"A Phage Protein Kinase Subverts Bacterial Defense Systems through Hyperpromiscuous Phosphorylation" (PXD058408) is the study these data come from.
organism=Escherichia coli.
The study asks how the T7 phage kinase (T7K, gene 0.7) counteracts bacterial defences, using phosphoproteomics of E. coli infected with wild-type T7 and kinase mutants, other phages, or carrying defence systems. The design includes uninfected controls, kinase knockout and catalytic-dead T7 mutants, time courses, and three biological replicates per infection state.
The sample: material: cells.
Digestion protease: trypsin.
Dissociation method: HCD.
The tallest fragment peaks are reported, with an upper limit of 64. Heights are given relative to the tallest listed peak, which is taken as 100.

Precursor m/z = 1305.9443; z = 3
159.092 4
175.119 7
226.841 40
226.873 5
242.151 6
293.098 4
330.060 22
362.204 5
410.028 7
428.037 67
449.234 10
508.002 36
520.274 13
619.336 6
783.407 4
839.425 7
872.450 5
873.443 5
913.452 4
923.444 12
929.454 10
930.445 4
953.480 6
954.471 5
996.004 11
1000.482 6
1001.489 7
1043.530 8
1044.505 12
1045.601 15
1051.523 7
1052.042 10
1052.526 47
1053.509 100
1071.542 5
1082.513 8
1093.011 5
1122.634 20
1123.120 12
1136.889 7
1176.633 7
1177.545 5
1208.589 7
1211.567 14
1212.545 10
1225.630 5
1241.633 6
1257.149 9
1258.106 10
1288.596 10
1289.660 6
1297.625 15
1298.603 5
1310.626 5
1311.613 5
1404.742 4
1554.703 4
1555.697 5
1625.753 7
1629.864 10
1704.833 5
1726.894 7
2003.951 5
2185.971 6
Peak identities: 159.092 W immonium; 242.151 b2; 362.204 y4; 449.234 y5; 520.274 y6; 619.336 y7; 783.407 b7-H2O; 839.425 y9; 953.480 y10; 1082.513 y11; 1211.567 y12; 1310.626 y13; 1554.703 y15; 1555.697 y15 M+1; 1625.753 y16
Top hit: LQLESVMLVELATFGGGEDDWADEVEENGYVASGSAK [90%]
Modifications: none | Elemental formula: C170H259N41O63S | Calculated mass: 3914.8044 Da | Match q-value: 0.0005